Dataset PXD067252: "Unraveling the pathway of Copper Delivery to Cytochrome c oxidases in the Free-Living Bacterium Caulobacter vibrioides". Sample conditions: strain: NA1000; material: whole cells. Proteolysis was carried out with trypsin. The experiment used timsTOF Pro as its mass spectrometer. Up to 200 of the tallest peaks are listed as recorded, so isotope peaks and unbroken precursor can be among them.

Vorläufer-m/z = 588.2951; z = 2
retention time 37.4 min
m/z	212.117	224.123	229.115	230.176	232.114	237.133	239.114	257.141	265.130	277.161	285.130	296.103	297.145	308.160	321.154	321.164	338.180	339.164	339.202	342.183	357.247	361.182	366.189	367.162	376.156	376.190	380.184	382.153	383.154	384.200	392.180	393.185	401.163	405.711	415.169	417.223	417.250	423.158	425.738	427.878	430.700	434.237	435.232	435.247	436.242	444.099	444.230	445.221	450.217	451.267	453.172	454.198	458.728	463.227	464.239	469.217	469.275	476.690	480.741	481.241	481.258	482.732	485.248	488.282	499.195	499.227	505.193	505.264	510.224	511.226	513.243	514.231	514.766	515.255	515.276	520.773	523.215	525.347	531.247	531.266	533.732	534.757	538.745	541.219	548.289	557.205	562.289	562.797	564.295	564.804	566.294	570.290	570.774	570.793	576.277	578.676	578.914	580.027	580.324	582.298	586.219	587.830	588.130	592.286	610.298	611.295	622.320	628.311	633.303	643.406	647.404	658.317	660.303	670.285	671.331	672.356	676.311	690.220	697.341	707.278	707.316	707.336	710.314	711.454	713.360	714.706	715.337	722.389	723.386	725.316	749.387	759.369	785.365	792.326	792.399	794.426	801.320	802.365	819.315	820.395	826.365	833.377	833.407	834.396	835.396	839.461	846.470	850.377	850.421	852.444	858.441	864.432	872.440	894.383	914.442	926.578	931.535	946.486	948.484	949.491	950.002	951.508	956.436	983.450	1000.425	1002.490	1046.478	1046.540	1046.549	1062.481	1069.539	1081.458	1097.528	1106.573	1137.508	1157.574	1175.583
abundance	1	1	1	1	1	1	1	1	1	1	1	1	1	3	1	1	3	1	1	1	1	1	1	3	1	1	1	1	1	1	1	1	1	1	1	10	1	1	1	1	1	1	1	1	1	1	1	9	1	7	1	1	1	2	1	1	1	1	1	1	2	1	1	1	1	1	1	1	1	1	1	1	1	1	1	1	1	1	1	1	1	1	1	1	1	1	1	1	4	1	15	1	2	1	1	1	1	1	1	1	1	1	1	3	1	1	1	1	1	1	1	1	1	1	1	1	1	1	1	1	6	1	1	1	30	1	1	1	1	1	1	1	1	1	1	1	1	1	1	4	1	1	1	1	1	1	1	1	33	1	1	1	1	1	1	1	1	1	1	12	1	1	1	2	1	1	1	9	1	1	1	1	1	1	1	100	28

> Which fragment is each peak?
internal-VH (237.133); b3-18 (308.160); y2-17 (321.154); y2 (338.180); internal-VHF (384.200); internal-DLY (392.180); y3-17 (434.237); a4 (435.232); b4-18 (445.221); y3 (451.267); b4 (463.227); internal-PVHF (481.258); internal-VHFD (499.227); internal-HFDL (513.243); y8-18^2+ (514.766); y8-17^2+ (515.255); y4-18 (548.289); y4 (566.294); b5-18 (592.286); b5 (610.298); b6-18 (707.316); y5 (713.360); b6 (725.316); b7-18 (820.395); y6 (850.421); y7 (949.491); b8-18 (983.450); y8 (1046.540); prec (1175.583)

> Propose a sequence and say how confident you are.
EPVHFDLYR
Confidence: 0.99